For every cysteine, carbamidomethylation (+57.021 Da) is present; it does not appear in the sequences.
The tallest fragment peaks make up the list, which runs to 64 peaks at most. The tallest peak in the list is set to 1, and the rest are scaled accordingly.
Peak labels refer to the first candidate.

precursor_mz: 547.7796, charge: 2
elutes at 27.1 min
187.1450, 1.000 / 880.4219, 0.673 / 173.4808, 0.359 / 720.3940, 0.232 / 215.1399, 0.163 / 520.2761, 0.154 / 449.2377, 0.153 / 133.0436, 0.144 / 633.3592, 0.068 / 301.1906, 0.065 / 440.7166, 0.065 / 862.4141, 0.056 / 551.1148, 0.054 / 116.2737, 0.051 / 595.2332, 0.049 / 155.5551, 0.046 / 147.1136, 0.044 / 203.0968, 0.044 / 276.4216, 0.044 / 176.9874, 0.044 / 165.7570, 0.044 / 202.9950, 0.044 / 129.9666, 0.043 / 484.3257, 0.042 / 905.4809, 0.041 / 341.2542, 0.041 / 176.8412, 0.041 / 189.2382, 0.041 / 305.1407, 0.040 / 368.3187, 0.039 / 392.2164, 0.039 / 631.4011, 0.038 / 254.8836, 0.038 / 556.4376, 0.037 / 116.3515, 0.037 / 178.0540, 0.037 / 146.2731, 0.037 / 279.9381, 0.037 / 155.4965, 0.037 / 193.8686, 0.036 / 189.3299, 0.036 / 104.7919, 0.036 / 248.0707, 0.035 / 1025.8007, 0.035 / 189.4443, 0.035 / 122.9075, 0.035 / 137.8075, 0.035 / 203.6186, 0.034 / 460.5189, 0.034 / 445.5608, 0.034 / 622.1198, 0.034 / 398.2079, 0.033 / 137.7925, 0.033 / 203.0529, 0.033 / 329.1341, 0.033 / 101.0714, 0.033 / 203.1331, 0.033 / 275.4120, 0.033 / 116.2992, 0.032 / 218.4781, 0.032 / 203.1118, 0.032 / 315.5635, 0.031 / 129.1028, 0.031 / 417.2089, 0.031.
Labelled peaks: 147.1136 = y1 +K | 392.2164 = y4 +SAS | 449.2377 = y5 +G | 520.2761 = y6 +A | 633.3592 = y7 +L | 720.3940 = y8 +S | 880.4219 = y9 +C | 440.7166 = y9++ | 215.1399 = b2 +TI | 129.1028 = y1-H2O | 862.4141 = y9-H2O | 187.1450 = a2 | 248.0707 = int CS | 133.0436 = imm C(cam)
Proposed sequence: TICSLAGSASK
P(correct): 0.99
Modified residues: only the fixed ones | Molecular formula: C44H79N13O17S | Calculated monoisotopic mass: 1093.5438 Da | Mass error: +0.8 ppm | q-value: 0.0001 | From protein: Response receiver domain-containing protein (DVU_1748, Q72B88) | Protein positions: 218-228 | Precursor neutral mass: 1093.545 Da | Residues whose order the peaks leave open: T1-I2, S8-S10

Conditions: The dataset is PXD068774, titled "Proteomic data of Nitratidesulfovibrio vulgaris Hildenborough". Source organism: Nitratidesulfovibrio vulgaris str. Hildenborough. Experimental condition: strain: Hildenborough DSM 644; material: whole cell pellet; treatment: no sulfamethoxazole; dose: 0 µM; medium: hydrogen, acetate, sulfate; time: day 31, late stationary phase; extract: tryptic digest of crude extract. The peptides come from proteins digested with trypsin. Precursors were fragmented using HCD; instrument: Orbitrap Fusion.